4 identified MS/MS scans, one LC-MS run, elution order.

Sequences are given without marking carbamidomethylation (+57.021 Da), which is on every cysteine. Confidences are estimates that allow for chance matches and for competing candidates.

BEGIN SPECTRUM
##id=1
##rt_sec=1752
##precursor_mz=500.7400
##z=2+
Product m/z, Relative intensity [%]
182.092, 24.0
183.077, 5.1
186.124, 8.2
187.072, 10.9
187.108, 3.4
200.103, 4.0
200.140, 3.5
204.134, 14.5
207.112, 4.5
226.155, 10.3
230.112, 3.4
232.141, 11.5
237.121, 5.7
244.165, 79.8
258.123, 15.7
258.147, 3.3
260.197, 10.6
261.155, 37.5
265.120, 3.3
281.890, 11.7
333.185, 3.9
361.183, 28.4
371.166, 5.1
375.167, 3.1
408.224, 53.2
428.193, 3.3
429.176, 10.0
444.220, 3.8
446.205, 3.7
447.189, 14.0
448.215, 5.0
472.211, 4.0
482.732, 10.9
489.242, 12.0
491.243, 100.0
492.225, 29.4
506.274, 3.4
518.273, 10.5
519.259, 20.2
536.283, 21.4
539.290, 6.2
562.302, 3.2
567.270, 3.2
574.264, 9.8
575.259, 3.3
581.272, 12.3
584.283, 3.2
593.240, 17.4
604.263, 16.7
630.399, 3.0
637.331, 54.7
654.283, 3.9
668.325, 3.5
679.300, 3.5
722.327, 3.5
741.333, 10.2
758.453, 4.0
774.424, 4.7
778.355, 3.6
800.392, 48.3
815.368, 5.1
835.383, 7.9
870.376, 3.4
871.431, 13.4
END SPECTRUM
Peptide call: QAYTQFGGK with an M+1 precursor
Confidence: 0.90
Molecular formula: C45H66N12O14; Matched intensity: 52%; Protein: Proteasome subunit alpha type-4 (PSMA4, P25789); Organism: Homo sapiens; Neutral mass: 999.465 Da (M+1 peak)
Assignments: 204.13 (y2), 261.16 (y3), 408.22 (y4), 536.28 (y5), 637.33 (y6), 800.39 (y7), 871.43 (y8), 200.10 (b2), 186.12 (y2-H2O), 187.11 (y2-NH3), 519.26 (y5-NH3), 182.09 (b2-H2O), 183.08 (b2-NH3), 446.21 (b4-H2O), 447.19 (b4-NH3), 574.26 (b5-H2O), 778.36 (b7-H2O), 491.24 (prec-H2O 2+), 230.11 (TQ internal), 237.12 (YT-CO internal), 265.12 (YT internal)

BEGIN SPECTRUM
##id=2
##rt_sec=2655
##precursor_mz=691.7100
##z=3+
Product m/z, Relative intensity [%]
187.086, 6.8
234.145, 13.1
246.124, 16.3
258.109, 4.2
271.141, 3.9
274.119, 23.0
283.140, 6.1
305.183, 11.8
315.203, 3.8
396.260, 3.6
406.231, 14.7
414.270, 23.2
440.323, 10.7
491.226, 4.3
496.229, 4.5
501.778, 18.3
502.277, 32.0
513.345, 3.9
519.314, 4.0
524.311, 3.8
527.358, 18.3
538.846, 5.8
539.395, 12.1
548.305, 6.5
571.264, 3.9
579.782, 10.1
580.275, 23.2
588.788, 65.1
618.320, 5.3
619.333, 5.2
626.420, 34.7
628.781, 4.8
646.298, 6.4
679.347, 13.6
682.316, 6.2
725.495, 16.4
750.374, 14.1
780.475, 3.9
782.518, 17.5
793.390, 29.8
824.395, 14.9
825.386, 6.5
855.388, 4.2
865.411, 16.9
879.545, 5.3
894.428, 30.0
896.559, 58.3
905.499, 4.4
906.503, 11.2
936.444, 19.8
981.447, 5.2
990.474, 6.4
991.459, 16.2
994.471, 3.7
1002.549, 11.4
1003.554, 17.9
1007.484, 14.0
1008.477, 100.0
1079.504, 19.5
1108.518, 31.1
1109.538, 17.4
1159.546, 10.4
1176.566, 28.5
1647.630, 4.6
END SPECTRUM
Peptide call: SVKVIVVGNPANTNCLTASK with an M+1 precursor
Confidence: 0.90
Molecular formula: C88H154N26O29S; Matched intensity: 62%; Protein: Malate dehydrogenase, cytoplasmic (MDH1, P40925); Organism: Homo sapiens; Neutral mass: 2072.108 Da (M+1 peak)
Assignments: 234.15 (y2), 305.18 (y3), 406.23 (y4), 519.31 (y5), 679.35 (y6), 793.39 (y7), 894.43 (y8), 1008.48 (y9), 1079.50 (y10), 1176.57 (y11), 588.79 (y11 2+), 315.20 (b3), 414.27 (b4), 527.36 (b5), 626.42 (b6), 725.50 (b7), 782.52 (b8), 896.56 (b9), 990.47 (y9-H2O), 991.46 (y9-NH3), 496.23 (y9-NH3 2+), 1159.55 (y11-NH3), 579.78 (y11-H2O 2+), 580.28 (y11-NH3 2+), 396.26 (b4-H2O), 524.31 (b11-NH3 2+), 271.14 (VGN internal), 283.14 (NPA internal), 440.32 (VKVI internal)

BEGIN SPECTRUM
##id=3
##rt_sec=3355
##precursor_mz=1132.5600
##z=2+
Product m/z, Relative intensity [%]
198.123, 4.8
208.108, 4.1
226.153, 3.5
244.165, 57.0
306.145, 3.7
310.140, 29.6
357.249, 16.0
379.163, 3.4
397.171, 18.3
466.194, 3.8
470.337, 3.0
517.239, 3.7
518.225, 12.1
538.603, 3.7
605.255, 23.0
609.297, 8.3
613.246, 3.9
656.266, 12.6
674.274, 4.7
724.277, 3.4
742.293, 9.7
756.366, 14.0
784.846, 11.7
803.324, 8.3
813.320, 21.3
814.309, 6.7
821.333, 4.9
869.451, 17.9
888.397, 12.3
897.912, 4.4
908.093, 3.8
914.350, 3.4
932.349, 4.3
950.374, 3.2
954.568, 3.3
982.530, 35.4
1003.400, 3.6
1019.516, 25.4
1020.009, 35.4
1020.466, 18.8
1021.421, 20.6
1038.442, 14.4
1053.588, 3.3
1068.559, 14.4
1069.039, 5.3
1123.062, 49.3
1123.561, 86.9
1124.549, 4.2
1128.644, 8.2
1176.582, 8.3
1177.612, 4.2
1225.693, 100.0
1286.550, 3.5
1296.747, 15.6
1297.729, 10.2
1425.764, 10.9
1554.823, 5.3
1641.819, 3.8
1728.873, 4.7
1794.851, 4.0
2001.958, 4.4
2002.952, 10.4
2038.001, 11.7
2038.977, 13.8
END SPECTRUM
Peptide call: QPPPDSSEEAPPATQNFIIPK with an M+1 precursor
Confidence: 0.90
Molecular formula: C101H155N25O34; Matched intensity: 69%; Protein: Serine/threonine-protein phosphatase 2A activator (PTPA, Q15257); Organism: Homo sapiens; Neutral mass: 2263.105 Da (M+1 peak)
Assignments: 244.17 (y2), 357.25 (y3), 470.34 (y4), 1128.64 (y10), 1225.69 (y11), 1296.75 (y12), 1425.76 (y13), 1554.82 (y14), 1641.82 (y15), 1728.87 (y16), 2038.00 (y19), 1019.52 (y19 2+), 1038.44 (b10), 226.15 (y2-H2O), 208.11 (b2-H2O), 306.15 (b3-NH3), 517.24 (b5-H2O), 518.23 (b5-NH3), 605.26 (b6-NH3), 821.33 (b8-NH3), 950.37 (b9-NH3), 1021.42 (b10-NH3), 1286.55 (b13-NH3), 2001.96 (b19-H2O), 2002.95 (b19-NH3), 198.12 (a2), 1123.06 (prec-H2O 2+), 1123.56 (prec-NH3 2+), 310.14 (PPD internal), 397.17 (PPDS internal), 609.30 (PPATQN internal), 613.25 (PPDSSE internal), 1020.01 (y19 2+ M+1)

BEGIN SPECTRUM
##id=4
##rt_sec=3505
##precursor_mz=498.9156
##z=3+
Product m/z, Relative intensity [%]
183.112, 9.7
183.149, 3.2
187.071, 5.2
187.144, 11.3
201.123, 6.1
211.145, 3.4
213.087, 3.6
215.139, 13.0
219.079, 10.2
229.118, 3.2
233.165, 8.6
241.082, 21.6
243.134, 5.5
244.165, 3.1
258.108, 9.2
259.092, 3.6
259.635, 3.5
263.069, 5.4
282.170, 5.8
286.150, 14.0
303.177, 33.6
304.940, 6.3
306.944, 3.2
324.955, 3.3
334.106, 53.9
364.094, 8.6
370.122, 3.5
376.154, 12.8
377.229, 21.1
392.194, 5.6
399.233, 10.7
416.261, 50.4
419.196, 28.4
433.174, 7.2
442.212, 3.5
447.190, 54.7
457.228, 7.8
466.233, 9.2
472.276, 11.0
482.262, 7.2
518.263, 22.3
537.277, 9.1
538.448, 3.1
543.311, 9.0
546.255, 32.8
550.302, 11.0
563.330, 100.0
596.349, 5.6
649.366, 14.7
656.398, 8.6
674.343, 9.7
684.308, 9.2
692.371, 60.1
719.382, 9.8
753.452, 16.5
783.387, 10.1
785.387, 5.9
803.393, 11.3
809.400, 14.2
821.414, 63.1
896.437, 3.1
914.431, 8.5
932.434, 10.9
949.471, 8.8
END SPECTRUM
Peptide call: AM(+15.99)DLVQEEFLQR
Confidence: 0.99
Molecular formula: C64H103N17O22S; Matched intensity: 66%; Protein: MYG1 exonuclease (MYG1, Q9HB07); Organism: Homo sapiens; Neutral mass: 1493.725 Da
Assignments: 303.18 (y2), 416.26 (y3), 563.33 (y4), 282.17 (y4 2+), 692.37 (y5), 821.41 (y6), 949.47 (y7), 219.08 (b2), 334.11 (b3), 447.19 (b4), 546.26 (b5), 286.15 (y2-NH3), 399.23 (y3-NH3), 466.23 (y7-H2O 2+), 482.26 (b5-CH4SO), 419.20 (a4), 518.26 (a5), 201.12 (DL-CO internal), 229.12 (DL internal), 241.08 (EE-H2O internal), 258.11 (QE internal), 259.09 (EE internal), 263.07 (M(+15.99)D internal), 376.15 (M(+15.99)DL internal)

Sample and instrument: The specimen is from Homo sapiens. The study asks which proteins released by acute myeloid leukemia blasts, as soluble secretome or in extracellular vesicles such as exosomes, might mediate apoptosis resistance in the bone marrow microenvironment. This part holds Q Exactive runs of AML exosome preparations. Sample details: material: exosomes (extracellular vesicles) from AML blasts; clinical group: acute myeloid leukemia; method: LC-MS/MS, Q Exactive. Peptides were produced with trypsin as the protease. The method of fragmentation was HCD.